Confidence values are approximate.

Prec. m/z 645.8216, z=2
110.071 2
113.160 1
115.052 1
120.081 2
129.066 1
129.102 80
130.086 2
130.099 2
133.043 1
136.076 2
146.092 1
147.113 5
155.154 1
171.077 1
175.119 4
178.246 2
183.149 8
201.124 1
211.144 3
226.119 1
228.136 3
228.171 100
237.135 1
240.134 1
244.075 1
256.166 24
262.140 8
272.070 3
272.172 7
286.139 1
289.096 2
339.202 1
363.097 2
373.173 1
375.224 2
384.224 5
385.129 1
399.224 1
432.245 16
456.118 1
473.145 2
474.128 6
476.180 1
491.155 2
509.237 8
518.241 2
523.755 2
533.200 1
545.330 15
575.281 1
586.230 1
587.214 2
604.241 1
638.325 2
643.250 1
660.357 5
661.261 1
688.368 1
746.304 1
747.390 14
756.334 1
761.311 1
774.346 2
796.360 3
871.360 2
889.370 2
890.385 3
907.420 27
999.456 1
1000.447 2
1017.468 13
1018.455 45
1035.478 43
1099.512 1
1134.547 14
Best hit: [+57.0215]-VVQC[+57.0215]SDLGLDK [80%]
Precursor neutral mass: 1289.629 Da
Assigned peaks:
147.11: y1
262.14: y2
375.22: y3
432.25: y4
545.33: y5
660.36: y6
747.39: y7
907.42: y8
1035.48: y9
518.24: y9 2+
1134.55: y10
256.17: b2
384.22: b3
130.09: y1-NH3
890.39: y8-NH3
1017.47: y9-H2O
1018.46: y9-NH3
509.24: y9-H2O 2+
129.10: a1
228.17: a2
228.14: internal VQ
286.14: internal DLG
289.10: internal QC[+57.0215]
363.10: internal C[+57.0215]SD
373.17: internal SDLG
399.22: internal DLGL
476.18: internal C[+57.0215]SDL
491.16: internal QC[+57.0215]SD
133.04: immonium C(cam)

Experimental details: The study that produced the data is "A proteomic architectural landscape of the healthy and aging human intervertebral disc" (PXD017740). Sample source (organism): Homo sapiens. Conditions of this sample: material: intervertebral disc; extract: 4M guanidine hydrochloride extract, tryptic peptides; fraction: high pH reversed-phase fraction 2. Cleaved with trypsin. Fragmentation: HCD; instrument: Orbitrap Fusion Lumos.